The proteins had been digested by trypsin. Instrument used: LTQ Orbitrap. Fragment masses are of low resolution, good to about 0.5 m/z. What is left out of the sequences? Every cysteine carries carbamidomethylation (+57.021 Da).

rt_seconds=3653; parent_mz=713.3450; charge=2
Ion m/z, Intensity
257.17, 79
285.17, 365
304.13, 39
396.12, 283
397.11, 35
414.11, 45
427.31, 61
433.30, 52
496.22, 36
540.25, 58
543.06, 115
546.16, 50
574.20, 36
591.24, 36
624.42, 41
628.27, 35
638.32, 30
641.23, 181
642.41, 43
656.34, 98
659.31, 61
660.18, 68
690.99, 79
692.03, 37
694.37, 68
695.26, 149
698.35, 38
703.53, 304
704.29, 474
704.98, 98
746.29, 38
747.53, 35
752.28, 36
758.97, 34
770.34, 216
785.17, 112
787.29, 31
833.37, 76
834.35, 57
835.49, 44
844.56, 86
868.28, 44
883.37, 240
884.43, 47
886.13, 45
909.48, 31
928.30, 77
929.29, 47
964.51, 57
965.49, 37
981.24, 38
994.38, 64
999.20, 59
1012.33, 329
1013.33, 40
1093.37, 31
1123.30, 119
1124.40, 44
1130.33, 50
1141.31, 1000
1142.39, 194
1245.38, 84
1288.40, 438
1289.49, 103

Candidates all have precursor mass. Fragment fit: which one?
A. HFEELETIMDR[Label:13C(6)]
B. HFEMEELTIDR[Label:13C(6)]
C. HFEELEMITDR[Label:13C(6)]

Choice A (HFEELETIMDR[Label:13C(6)]).

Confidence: 99%
Assignments: 1141.31 [y9], 704.29 [precursor-H2O++], 1288.40 [y10], 285.17 [b2], 1012.33 [y8], 396.12 [b3-H2O], 883.37 [y7], 770.34 [y6], 1142.39 [y9 iso1], 641.23 [y5], 1123.30 [y9-H2O], 543.06 [b4], 785.17 [b6], 1289.49 [y10 iso1], 656.34 [b5], 1245.38 [b10], 994.38 [y8-H2O], 999.20 [b8], 540.25 [y4], 1130.33 [b9], 884.43 [y7 iso1], 414.11 [b3], 886.13 [b7], 868.28 [b7-H2O], 642.41 [y5 iso1], 1013.33 [y8 iso1], 981.24 [b8-H2O], 752.28 [y6-H2O], 397.11 [b3-H2O iso1]